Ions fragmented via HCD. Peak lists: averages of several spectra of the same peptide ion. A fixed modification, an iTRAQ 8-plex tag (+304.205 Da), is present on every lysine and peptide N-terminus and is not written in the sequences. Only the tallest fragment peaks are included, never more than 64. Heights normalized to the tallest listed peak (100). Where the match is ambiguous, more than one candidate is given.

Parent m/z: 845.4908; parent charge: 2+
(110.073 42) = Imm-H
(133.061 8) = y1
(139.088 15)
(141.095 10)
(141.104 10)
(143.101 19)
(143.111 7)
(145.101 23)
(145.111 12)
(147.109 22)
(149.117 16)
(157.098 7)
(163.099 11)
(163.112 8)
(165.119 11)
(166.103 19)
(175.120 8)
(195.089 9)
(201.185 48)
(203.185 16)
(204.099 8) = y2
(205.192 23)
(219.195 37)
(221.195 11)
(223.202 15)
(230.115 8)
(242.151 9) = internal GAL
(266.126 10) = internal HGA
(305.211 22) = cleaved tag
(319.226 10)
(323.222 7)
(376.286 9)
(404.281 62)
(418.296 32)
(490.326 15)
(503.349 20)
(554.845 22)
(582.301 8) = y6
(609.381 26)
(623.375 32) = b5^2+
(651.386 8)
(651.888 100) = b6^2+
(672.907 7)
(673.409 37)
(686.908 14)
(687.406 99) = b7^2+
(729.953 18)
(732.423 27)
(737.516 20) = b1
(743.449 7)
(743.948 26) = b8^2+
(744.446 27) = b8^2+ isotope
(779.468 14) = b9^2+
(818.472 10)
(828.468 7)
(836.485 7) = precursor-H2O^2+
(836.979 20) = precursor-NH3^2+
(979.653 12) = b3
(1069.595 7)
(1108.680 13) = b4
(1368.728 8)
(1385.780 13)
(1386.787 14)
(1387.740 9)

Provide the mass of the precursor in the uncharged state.
The expression (m/z − 1.00728) × 2 evaluates to 1688.967 Da.

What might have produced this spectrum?
KLEEHGALAN
Conf.: 99%

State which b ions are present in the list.
b1, b3, b4, b5, b6, b7, b8 and b9.

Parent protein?
ATP synthase subunit alpha (atpA, P0ABB0), residues 211 to 220.